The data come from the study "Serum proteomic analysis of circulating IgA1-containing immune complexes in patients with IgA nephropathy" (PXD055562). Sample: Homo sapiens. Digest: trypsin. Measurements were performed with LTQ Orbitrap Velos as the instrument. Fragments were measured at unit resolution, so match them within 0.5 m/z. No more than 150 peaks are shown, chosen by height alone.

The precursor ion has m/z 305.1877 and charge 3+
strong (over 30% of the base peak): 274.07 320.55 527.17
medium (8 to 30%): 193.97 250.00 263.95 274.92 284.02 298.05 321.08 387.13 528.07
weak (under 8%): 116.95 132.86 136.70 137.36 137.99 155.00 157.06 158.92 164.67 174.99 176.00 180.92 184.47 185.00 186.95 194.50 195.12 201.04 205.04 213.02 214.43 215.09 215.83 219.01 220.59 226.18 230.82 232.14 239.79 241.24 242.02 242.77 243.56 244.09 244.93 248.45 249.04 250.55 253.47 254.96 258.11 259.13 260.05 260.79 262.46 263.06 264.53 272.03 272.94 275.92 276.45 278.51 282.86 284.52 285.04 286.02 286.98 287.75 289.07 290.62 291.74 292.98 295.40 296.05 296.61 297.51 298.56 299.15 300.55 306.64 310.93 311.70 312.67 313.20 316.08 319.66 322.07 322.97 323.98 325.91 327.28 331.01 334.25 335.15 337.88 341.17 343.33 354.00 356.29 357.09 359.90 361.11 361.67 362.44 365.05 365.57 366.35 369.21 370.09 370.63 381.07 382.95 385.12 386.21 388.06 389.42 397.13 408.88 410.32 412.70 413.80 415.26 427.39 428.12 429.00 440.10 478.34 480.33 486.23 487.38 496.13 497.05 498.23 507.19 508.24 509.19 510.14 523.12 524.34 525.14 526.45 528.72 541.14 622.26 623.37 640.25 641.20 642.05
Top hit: SPKDVLVR
Assignment confidence: high
Share of listed intensity explained: 65%
Bonds covered: 5 of 7
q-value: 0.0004
Cleavage: one end was not made by the enzyme
Order taken from the database: P2-D4
Peaks accounted for: 174.99 (y1), 193.97 (y3++), 263.95 (b5++), 274.07 (y2), 311.70 (b6-H2O++), 320.55 (b6++), 387.13 (y3), 388.06 (y3 isotope), 413.80 (y7++), 428.12 (b4), 429.00 (b4 isotope), 527.17 (b5), 528.07 (b5 isotope), 640.25 (b6), 641.20 (b6 isotope)